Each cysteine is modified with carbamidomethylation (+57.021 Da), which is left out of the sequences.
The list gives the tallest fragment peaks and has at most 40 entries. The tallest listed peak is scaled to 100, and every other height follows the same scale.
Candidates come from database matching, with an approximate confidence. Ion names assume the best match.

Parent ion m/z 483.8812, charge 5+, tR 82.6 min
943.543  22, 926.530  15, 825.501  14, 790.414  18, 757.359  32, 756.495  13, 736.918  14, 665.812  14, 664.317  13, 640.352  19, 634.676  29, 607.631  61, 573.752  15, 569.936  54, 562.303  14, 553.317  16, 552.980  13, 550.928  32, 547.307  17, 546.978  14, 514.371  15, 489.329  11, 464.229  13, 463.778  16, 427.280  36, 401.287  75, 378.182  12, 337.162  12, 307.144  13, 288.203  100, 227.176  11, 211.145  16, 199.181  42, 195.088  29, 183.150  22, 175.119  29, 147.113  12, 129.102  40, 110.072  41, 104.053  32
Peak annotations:
imm(M)	104.053
imm(H)	110.072
y1	175.119
internal-PL-CO	183.150
internal-GH	195.088
internal-LL-CO	199.181
internal-PL	211.145
internal-LL	227.176
y2	288.203
internal-AAGH	337.162
y3	401.287
b9++	463.778
y4	514.371
b17+++	552.980
b17+++ isotope	553.317
b19+++	634.676
y12++	640.352
b15++	736.918
b8	825.501
y8	943.543
Peptide call: MGLKGPLKTPIAAGHPSMNLLLR, very likely
Mods: none
Bonds covered: 9 of 22
Measured neutral mass: 2414.370 Da
Order taken from the database: M1-K8, P10-I11, A12-H15, P16-S17, M18-N19

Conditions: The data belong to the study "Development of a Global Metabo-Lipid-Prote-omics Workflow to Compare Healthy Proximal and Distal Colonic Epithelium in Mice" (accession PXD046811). Sampled organism(s): Mus musculus. The sample: genotype: wild type; health: healthy. Peptides were produced with trypsin as the protease. Note that the data were acquired on Q Exactive HF-X with HCD fragmentation.